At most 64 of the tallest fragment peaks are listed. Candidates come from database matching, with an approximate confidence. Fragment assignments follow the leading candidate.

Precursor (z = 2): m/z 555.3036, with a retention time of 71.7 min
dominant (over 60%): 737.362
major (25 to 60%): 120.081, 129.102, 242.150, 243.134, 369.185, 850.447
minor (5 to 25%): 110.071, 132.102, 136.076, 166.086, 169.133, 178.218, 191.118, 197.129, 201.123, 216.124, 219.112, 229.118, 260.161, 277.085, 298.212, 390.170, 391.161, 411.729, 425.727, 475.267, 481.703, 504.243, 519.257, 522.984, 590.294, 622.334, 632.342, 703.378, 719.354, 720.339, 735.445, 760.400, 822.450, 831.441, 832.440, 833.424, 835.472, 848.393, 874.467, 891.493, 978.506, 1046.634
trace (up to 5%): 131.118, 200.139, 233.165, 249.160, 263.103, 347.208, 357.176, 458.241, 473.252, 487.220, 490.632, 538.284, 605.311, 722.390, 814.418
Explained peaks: y1 +L (132.10) | y2 +Q (260.16) | y7 (891.49) | b2 +FA (219.11) | b3 +K (347.21) | b4 +Q (475.27) | b5 +F (622.33) | b6 +D (737.36) | b6^2 (369.19) | b7 +I (850.45) | b7^2 (425.73) | b8 +Q (978.51) | y2-H2O (242.15) | y2-NH3 (243.13) | y7-NH3 (874.47) | y8-NH3^2 (473.25) | b4-NH3 (458.24) | b5-NH3 (605.31) | b6-H2O (719.35) | b6-NH3 (720.34) | b7-H2O (832.44) | b7-NH3 (833.42) | a2 (191.12) | a7 (822.45) | int. AK (200.14) | int. DI-CO (201.12) | int. DI (229.12) | int. FD (263.10) | int. DIQ (357.18) | int. QFD (391.16) | int. QFDI (504.24) | int. KQFD (519.26) | immonium F (120.08)
Assignment: FAKQFDIQL 0.99
Modified residues: none | Calculated mass: 1108.5917 Da | Mass error: +0.9 ppm | Share of listed intensity explained: 68% | Bond coverage: 7 of 8 | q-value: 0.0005 | Source protein: Glutamate--cysteine ligase regulatory subunit (GCLM, P48507) | Protein positions: 203-211 | Measured neutral mass: 1108.593 Da | Order taken from the database: F1-A2

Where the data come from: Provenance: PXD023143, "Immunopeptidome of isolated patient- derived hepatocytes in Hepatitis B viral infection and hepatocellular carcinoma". The sample was sourced from Homo sapiens. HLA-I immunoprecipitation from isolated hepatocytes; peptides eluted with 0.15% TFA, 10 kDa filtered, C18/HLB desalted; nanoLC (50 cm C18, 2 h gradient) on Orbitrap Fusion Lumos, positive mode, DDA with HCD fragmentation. The spectra come from peptides that were not subjected to protease digestion. Peptides were fragmented with HCD and the spectra were recorded on Orbitrap Fusion Lumos.